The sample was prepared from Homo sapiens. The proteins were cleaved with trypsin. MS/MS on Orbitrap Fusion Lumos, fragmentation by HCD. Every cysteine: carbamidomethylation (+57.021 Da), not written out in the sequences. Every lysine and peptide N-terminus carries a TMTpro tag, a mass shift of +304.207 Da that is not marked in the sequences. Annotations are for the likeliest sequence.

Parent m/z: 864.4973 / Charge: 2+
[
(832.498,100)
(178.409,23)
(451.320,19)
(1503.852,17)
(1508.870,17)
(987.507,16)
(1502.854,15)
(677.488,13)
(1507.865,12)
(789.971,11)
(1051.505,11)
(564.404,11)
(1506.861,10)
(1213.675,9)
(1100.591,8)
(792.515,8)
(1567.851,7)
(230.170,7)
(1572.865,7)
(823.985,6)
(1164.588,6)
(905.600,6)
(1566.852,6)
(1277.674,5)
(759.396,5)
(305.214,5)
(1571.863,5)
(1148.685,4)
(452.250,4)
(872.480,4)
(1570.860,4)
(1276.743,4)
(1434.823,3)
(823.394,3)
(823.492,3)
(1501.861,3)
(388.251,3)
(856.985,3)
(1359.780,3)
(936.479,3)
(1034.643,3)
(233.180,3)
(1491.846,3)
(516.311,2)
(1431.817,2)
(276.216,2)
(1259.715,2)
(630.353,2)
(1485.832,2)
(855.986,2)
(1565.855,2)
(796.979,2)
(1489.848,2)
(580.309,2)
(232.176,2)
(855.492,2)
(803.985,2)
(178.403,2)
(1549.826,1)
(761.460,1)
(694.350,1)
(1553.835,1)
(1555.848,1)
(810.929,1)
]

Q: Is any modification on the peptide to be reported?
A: Yes - oxidation on M1.

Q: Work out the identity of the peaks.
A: 451.320 (y_1); 564.404 (y_2); 677.488 (y_3); 792.515 (y_4); 905.600 (y_5); 1034.643 (y_6); 1148.685 (y_7); 1276.743 (y_8); 452.250 (b_1); 580.309 (b_2); 694.350 (b_3); 823.394 (b_4); 936.479 (b_5); 1051.505 (b_6); 1164.588 (b_7); 1277.674 (b_8); 388.251 (y_4-NH3²⁺); 1259.715 (y_8-NH3); 516.311 (b_2-CH4SO); 630.353 (b_3-CH4SO); 759.396 (b_4-CH4SO); 872.480 (b_5-CH4SO); 987.507 (b_6-CH4SO); 1100.591 (b_7-CH4SO); 1213.675 (b_8-CH4SO); 832.498 (prec-CH4SO²⁺); 855.492 (prec-H2O²⁺); 855.986 (prec-NH3²⁺); 305.214 (tag ion)

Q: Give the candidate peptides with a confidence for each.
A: M(ox)QNELDILK (99%)